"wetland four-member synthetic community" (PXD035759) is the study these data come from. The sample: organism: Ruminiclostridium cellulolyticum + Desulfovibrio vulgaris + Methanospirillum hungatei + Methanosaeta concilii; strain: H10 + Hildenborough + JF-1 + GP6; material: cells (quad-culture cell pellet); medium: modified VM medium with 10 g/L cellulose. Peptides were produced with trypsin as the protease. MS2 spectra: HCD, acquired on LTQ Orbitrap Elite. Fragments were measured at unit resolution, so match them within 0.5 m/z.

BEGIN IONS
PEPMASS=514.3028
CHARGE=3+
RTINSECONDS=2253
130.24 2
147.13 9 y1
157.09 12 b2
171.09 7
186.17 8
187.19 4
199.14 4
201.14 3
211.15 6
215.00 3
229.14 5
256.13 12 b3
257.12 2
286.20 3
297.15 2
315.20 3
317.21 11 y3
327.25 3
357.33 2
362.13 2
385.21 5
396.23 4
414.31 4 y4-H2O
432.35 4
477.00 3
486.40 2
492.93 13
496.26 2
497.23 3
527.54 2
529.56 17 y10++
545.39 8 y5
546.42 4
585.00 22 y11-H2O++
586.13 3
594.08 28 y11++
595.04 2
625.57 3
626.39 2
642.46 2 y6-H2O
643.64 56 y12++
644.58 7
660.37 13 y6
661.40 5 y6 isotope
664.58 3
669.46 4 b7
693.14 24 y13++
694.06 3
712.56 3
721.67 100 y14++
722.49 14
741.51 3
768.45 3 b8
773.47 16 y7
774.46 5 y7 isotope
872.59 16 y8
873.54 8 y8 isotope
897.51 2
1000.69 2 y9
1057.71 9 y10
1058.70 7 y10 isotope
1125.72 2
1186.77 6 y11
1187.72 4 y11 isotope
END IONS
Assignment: VGVVEGKVIDLDGIK (98%)
Modified residues: none
Chemical formula: C69H121N17O22
Monoisotopic mass: 1539.8872 Da
Explained intensity: 73%
From protein: Large ribosomal subunit protein uL10 (rplJ, B8I5N0)
Position in protein: 111-125